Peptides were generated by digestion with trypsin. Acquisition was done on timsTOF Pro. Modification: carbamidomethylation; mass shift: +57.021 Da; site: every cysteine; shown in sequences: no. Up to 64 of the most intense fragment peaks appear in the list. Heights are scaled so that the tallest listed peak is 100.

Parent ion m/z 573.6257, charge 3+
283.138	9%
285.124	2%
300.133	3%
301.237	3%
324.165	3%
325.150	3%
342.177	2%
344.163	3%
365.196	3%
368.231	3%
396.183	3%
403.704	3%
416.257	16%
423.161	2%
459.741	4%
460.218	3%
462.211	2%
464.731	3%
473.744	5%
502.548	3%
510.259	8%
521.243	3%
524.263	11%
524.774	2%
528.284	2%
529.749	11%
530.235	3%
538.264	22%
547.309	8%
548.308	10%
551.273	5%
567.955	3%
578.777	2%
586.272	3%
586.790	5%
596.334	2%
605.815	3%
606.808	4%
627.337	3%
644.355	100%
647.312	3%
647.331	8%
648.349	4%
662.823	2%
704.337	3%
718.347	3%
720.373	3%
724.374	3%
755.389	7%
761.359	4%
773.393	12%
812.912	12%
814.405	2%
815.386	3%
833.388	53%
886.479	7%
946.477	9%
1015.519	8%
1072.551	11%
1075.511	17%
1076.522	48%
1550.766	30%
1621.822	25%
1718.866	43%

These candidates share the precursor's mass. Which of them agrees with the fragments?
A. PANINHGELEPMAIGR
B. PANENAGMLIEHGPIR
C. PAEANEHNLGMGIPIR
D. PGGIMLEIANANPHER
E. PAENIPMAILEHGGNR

Answer: A
Matched b and y fragment ions: 20 for A, 3 for B, 2 for C, 2 for D and 2 for E.

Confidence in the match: near certain
Peak labels: [(283.138, "b3"), (324.165, "b6++"), (342.177, "internal NIN"), (344.163, "b7-NH3++"), (416.257, "y4"), (464.731, "b9-H2O++"), (473.744, "b9++"), (510.259, "b5"), (529.749, "b10-NH3++"), (538.264, "b10++"), (547.309, "y5"), (567.955, "p-NH3+++"), (586.790, "b11++"), (627.337, "y6-NH3"), (644.355, "y6"), (647.331, "b6"), (704.337, "b7"), (755.389, "y7-H2O"), (773.393, "y7"), (815.386, "b8-H2O"), (833.388, "b8"), (886.479, "y8"), (946.477, "b9"), (1015.519, "y9"), (1072.551, "y10"), (1075.511, "b10"), (1550.766, "y14"), (1621.822, "y15"), (1718.866, "p")]